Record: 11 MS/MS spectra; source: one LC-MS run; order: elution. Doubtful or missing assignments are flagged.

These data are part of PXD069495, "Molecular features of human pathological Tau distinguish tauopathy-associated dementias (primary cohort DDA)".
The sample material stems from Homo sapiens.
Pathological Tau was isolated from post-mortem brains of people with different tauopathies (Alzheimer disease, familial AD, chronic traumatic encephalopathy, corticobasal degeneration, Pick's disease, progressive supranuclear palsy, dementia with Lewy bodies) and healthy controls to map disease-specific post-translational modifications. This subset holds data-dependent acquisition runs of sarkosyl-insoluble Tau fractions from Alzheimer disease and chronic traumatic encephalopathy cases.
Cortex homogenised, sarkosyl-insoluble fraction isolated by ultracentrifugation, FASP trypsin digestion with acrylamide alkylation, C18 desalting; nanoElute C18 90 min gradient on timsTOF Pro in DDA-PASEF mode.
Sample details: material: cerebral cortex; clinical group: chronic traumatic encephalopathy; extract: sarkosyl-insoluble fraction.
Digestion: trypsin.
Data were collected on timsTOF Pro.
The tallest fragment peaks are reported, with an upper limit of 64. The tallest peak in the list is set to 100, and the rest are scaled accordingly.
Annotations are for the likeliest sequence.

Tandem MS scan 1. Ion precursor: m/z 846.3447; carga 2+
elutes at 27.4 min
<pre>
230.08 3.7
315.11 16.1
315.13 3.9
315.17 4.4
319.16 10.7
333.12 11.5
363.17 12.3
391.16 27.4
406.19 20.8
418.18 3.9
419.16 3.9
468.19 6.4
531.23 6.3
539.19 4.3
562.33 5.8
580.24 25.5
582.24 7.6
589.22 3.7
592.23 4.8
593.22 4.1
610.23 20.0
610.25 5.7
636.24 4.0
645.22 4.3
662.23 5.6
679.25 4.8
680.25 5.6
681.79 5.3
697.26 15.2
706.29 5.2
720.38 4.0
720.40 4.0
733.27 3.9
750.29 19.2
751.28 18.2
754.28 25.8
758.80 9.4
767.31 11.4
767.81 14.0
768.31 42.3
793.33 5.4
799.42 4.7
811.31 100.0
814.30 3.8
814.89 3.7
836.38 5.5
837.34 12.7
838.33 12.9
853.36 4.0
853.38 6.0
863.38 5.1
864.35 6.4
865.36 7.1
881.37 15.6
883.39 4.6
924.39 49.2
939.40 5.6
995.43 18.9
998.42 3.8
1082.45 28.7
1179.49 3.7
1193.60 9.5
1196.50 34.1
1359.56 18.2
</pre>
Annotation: 319.16 [y3] | 406.19 [y4] | 580.24 [y5] | 754.28 [y6] | 811.31 [y7] | 924.39 [y8] | 995.43 [y9] | 1082.45 [y10] | 1196.50 [y11] | 1359.56 [y12] | 767.31 [y13^2+] | 333.12 [b3] | 610.23 [b5] | 697.26 [b6] | 768.31 [b7] | 881.37 [b8] | 1179.49 [y11-NH3] | 758.80 [y13-NH3^2+] | 315.11 [b3-H2O] | 592.23 [b5-H2O] | 679.25 [b6-H2O] | 750.29 [b7-H2O] | 751.28 [b7-NH3] | 863.38 [b8-H2O] | 864.35 [b8-NH3] | 837.34 [precursor-H2O^2+] | 539.19 [internal SC[+71.0371]YN] | 767.81 [y13^2+ isotope]
ID: ASC[+71.0371]YNSALGC[+71.0371]C[+71.0371]SDGK - almost certain, 99%
Measured neutral mass: 1690.675 Da
Order not fixed by the main ion series: A1-S2, D13-K15

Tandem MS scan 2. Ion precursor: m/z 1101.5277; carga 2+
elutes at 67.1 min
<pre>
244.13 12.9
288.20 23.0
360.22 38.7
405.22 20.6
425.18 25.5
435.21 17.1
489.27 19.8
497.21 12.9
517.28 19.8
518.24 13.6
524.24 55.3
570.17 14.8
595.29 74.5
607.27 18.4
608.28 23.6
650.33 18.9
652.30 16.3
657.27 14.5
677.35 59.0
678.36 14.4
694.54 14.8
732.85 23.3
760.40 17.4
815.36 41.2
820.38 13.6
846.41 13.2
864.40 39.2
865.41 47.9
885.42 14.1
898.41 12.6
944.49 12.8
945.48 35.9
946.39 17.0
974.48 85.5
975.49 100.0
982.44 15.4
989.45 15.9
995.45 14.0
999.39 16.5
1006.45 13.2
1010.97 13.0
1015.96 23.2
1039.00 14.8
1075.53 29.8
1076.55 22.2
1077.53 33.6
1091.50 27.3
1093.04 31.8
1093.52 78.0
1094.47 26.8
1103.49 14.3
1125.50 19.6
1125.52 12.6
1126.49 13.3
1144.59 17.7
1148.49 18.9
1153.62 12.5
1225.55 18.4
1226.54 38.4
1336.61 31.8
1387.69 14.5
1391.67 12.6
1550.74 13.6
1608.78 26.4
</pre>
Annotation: 288.20 [y2] | 517.28 [y4] | 1144.59 [y10] | 1387.69 [y12] | 1550.74 [y13] | 425.18 [b4] | 524.24 [b5] | 595.29 [b6] | 652.30 [b7] | 815.36 [b8]
ID: HSAEVAGYQDSIGQLENDLR - highly likely, 90%
Measured neutral mass: 2201.041 Da
Order not fixed by the main ion series: H1-E4, Q9-D10, S11-E16, N17-D18, L19-R20

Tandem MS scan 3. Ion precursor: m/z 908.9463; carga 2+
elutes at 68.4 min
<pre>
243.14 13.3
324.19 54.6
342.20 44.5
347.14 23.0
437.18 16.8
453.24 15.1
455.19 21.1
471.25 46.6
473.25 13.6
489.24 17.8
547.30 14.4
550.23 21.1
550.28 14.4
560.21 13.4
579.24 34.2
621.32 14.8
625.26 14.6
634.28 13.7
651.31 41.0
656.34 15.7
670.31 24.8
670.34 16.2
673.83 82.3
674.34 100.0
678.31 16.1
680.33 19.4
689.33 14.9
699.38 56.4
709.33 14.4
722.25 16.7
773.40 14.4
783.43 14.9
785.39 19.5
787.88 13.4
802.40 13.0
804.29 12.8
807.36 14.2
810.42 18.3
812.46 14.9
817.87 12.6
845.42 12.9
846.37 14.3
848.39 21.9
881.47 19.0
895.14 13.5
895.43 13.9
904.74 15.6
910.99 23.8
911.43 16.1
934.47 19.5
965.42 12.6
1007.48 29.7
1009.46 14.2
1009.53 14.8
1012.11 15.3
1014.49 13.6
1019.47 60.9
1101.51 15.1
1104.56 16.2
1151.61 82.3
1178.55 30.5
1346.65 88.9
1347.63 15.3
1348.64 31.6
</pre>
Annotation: 579.24 [y4] | 678.31 [y5] | 807.36 [y6] | 1007.48 [y8] | 1346.65 [y11] | 673.83 [y11^2+] | 787.88 [y13^2+] | 243.14 [b2] | 342.20 [b3] | 471.25 [b4] | 810.42 [b7] | 324.19 [b3-H2O] | 453.24 [b4-H2O] | 550.28 [b5-H2O] | 674.34 [y11^2+ isotope]
ID: EIVEPELSIEVC[+71.0371]EEK - almost certain, 99%
Measured neutral mass: 1815.878 Da
Order not fixed by the main ion series: E1-I2, P5-L7, S8-I9, C12-K15

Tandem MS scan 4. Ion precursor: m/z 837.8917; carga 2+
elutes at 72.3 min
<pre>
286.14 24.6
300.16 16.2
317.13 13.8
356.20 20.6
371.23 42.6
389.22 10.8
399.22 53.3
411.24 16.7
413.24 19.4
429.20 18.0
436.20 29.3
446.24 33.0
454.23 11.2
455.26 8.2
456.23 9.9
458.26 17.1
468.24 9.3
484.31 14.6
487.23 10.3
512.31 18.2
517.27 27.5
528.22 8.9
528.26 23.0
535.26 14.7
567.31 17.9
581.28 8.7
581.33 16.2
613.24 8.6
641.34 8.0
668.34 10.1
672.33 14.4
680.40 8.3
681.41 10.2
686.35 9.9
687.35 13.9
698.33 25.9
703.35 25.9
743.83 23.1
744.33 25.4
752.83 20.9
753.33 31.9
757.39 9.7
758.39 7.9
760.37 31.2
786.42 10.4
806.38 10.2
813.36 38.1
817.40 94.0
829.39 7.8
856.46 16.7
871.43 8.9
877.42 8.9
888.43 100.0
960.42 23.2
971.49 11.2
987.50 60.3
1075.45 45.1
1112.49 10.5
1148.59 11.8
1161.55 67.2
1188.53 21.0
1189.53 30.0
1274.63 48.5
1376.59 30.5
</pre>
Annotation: 436.20 [y3] | 535.26 [y4] | 698.33 [y5] | 813.36 [y6] | 960.42 [y7] | 1075.45 [y8] | 1188.53 [y9] | 1376.59 [y11] | 752.83 [y12^2+] | 356.20 [b4] | 487.23 [b5] | 743.83 [y12-H2O^2+] | 317.13 [internal QGM] | 744.33 [y12-H2O^2+ isotope] | 753.33 [y12^2+ isotope] | 1189.53 [y9 isotope]
ID: AVQGMLDFDYVC[+71.0371]SR - almost certain, 99%
Measured neutral mass: 1673.769 Da
Order not fixed by the main ion series: A1-V2, C12-R14
Probable second peptide in the scan: VDAILC[+71.0371]VAGGWAGGNAK (2+, m/z 836.93): 389.22 [y4] | 399.22 [b4] | 446.24 [y5] | 517.27 [y6] | 686.35 [b6] | 703.35 [y7] | 760.37 [y8] | 817.40 [y9] | 856.46 [b8] | 888.43 [y10] | 987.50 [y11] | 1161.55 [y12] | 1274.63 [y13]

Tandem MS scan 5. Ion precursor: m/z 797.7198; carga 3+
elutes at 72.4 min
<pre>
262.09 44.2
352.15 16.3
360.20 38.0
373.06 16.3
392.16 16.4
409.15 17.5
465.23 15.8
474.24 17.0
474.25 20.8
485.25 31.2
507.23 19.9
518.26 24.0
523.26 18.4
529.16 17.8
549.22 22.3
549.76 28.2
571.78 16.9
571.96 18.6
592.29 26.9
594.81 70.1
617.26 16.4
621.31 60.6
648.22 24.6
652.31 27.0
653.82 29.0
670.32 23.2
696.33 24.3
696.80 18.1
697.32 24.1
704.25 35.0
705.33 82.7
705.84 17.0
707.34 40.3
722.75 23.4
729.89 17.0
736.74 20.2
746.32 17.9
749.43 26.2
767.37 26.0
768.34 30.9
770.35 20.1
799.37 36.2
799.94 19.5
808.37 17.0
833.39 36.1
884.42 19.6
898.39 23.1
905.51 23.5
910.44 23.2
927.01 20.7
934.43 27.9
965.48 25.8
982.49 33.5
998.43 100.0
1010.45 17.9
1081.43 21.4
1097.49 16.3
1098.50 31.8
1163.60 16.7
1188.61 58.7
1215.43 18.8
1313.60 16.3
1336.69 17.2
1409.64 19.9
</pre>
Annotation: 474.24 [y4] | 621.31 [y5] | 768.34 [y6] | 998.43 [y8] | 1097.49 [y9] | 1409.64 [y12] | 705.33 [y12^2+] | 518.26 [b5] | 982.49 [b9] | 934.43 [y8-CH4SO] | 696.80 [y12-NH3^2+] | 409.15 [internal M[+15.9949]FN] | 465.23 [internal TSYL]
ID: VLM[+15.9949]ASTSYLPSQVTEM[+15.9949]FNQGR - highly likely, 90%
Measured neutral mass: 2390.138 Da
Order not fixed by the main ion series: V1-S5, T6-L9, P10-Q12, T14-E15, N18-R21

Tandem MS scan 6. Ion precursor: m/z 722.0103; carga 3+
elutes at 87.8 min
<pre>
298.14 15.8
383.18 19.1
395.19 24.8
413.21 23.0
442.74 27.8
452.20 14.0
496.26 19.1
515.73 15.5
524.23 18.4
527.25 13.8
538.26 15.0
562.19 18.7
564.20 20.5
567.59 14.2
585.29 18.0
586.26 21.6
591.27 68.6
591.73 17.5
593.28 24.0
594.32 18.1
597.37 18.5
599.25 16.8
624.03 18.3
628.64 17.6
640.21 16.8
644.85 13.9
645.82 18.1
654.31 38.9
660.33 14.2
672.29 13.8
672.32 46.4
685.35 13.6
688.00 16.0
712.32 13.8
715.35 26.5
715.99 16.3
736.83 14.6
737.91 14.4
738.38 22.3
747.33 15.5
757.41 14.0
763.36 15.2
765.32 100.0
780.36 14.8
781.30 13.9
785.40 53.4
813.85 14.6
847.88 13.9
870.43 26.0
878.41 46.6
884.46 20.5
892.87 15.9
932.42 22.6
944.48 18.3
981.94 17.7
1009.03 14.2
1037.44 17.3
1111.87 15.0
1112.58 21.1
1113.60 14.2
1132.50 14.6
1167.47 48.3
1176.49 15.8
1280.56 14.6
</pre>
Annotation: 591.27 [y6] | 765.32 [y7] | 878.41 [y8] | 1167.47 [y10] | 1280.56 [y11] | 672.32 [b7] | 785.40 [b8] | 884.46 [b9] | 1112.58 [b11] | 654.31 [b7-H2O] | 757.41 [a8]
ID: ISAEGVDIVLDC[+71.0371]LC[+71.0371]GDNTGK - highly likely, 90%
Measured neutral mass: 2163.009 Da
Order not fixed by the main ion series: I1-D7, G15-K20

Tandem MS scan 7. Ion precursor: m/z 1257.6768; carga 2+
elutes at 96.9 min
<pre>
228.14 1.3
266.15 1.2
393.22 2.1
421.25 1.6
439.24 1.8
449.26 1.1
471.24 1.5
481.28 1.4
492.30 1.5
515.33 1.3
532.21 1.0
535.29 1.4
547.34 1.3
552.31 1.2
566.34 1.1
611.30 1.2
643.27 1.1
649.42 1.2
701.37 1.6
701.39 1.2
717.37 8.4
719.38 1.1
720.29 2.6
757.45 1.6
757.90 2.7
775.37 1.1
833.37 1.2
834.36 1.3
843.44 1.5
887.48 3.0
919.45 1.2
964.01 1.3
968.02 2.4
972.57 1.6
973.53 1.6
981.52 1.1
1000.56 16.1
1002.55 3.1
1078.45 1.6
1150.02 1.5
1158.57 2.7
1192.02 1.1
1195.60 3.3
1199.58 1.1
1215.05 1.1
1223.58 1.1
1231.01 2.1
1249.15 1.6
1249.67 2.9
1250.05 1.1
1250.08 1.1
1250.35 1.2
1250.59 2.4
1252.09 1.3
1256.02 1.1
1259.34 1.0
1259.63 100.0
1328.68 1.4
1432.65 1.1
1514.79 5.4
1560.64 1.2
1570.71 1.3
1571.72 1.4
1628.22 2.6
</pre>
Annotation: 515.33 [y4] | 757.45 [y6] | 972.57 [y8] | 1514.79 [y13] | 757.90 [y13^2+] | 968.02 [y17^2+] | 717.37 [b6] | 887.48 [b8] | 1000.56 [b9] | 1249.15 [precursor-NH3^2+]
ID: [-17.0265]-QQLNIHGLLPPSFNSQEIQVLR - highly likely, 90%
Measured neutral mass: 2513.339 Da
Order not fixed by the main ion series: Q1-I5, G7-L8, P10-N14, S15-Q16, E17-I18, Q19-R22

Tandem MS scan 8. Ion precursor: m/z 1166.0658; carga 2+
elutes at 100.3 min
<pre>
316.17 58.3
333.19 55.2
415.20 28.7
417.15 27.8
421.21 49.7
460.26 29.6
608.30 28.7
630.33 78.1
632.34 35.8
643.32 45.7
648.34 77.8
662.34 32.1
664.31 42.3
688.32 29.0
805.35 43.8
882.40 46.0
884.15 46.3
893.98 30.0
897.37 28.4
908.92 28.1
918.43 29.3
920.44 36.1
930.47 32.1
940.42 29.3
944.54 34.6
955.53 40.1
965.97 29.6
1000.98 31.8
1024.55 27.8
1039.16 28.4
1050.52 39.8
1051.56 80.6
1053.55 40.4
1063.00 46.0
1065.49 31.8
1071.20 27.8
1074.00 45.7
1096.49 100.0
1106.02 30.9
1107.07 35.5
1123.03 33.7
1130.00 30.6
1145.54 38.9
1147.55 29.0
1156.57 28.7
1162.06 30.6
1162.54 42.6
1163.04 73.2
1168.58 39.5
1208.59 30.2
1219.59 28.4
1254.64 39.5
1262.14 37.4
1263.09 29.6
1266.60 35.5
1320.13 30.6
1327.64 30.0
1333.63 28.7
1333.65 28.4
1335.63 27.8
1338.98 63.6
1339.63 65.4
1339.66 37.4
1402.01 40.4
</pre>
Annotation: 333.19 [y2] | 882.40 [y7] | 1096.49 [y9] | 1266.60 [y11] | 1074.00 [y18^2+] | 805.35 [b7] | 918.43 [b8] | 1065.49 [b9] | 316.17 [y2-NH3]
ID: ALM[+15.9949]LC[+71.0371]EGLFVADVTDFEGWK - highly likely, 90%
Measured neutral mass: 2330.117 Da
Order not fixed by the main ion series: A1-L2, M3-G7, V10-A11, D12-V13, T14-G18, W19-K20

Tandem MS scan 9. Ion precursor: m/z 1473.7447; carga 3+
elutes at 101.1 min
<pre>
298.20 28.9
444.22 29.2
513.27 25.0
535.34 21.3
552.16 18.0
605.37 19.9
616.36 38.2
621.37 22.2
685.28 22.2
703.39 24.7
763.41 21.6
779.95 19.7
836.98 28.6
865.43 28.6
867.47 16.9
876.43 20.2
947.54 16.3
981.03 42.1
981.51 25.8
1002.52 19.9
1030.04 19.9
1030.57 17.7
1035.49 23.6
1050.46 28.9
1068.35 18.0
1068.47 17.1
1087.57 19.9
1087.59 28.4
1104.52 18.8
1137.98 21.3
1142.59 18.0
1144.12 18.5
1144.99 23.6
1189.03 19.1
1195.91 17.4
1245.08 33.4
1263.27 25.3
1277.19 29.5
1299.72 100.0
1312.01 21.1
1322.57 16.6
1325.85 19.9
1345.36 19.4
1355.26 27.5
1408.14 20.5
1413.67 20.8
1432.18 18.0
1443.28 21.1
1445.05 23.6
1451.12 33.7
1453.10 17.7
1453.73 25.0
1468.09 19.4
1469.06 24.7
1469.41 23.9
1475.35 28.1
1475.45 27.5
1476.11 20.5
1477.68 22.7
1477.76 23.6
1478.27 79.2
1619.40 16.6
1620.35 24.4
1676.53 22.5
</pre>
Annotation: 621.37 [y5] | 779.95 [y13^2+] | 836.98 [y14^2+] | 1030.04 [y18^2+] | 1087.57 [y19^2+] | 1144.12 [y20^2+] | 1355.26 [y24^2+] | 1068.47 [b10] | 1050.46 [b10-H2O] | 1468.09 [precursor-NH3^3+]
ID: LALYTAC[+71.0371]GGM[+15.9949]NPQEC[+71.0371]LPVILDVGTENEELLKDPLYIGLR - about even, 60%
Measured neutral mass: 4418.212 Da

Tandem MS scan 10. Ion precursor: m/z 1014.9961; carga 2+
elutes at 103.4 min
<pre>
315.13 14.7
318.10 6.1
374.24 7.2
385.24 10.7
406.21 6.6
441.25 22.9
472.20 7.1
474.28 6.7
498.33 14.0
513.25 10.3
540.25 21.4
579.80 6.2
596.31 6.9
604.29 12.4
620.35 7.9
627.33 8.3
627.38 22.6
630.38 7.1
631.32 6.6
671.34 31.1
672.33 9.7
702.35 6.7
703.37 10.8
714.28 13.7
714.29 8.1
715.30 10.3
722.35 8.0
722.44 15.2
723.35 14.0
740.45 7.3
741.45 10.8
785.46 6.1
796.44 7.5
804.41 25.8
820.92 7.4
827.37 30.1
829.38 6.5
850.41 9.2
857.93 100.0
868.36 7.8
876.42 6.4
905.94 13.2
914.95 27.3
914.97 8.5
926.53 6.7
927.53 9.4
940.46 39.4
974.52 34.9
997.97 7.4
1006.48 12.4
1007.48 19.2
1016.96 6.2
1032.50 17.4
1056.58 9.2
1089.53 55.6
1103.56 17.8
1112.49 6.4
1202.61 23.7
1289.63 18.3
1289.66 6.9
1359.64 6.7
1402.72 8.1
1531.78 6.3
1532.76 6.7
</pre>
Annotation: 441.25 [y3] | 671.34 [y5] | 1032.50 [y8] | 1089.53 [y9] | 1202.61 [y10] | 857.93 [y14^2+] | 914.95 [y15^2+] | 315.13 [b3] | 540.25 [b5] | 714.28 [b6] | 827.37 [b7] | 940.46 [b8] | 1112.49 [b10] | 905.94 [y15-H2O^2+] | 1006.48 [precursor-NH3^2+] | 513.25 [internal PQC[+71.0371]L]
ID: AENPQC[+71.0371]LLGDFVTEFFK - almost certain, 99%
Measured neutral mass: 2027.978 Da
Order not fixed by the main ion series: A1-E2, P4-Q5, F11-V12, T13-E14, F15-K17
Probable second peptide in the scan: GLTLIELWEGLTVDDVQK (2+, m/z 1015.04): 374.24 [y3] | 385.24 [b4] | 498.33 [b5] | 604.29 [y5] | 703.37 [y6] | 740.45 [b7] | 804.41 [y7] | 974.52 [y9] | 1103.56 [y10] | 1289.63 [y11] | 1402.72 [y12]

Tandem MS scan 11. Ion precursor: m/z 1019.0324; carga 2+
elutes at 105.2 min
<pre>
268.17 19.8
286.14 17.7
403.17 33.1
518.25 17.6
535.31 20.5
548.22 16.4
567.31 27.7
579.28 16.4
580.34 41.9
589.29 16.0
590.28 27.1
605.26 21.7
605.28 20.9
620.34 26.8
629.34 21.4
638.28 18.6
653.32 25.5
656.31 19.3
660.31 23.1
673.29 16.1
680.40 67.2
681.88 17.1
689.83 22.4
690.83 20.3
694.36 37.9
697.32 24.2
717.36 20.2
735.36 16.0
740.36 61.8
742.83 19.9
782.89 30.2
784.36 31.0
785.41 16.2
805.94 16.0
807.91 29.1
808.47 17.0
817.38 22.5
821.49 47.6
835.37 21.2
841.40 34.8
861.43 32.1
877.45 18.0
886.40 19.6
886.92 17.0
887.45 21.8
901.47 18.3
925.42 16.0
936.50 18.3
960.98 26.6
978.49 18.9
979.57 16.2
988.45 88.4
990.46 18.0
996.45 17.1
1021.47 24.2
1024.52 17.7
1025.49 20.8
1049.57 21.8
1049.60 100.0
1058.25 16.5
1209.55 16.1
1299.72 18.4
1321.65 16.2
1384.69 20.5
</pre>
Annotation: 653.32 [y6] | 740.36 [y7] | 841.40 [y8] | 988.45 [y9] | 567.31 [b5] | 680.40 [b6] | 808.47 [b7] | 936.50 [b8] | 1049.60 [b9] | 580.34 [internal PQILQ]
ID: DIPQILQQIFTSTM[+15.9949]LSSV - highly likely, 90%
Measured neutral mass: 2036.050 Da
Order not fixed by the main ion series: D1-I5, T13-V18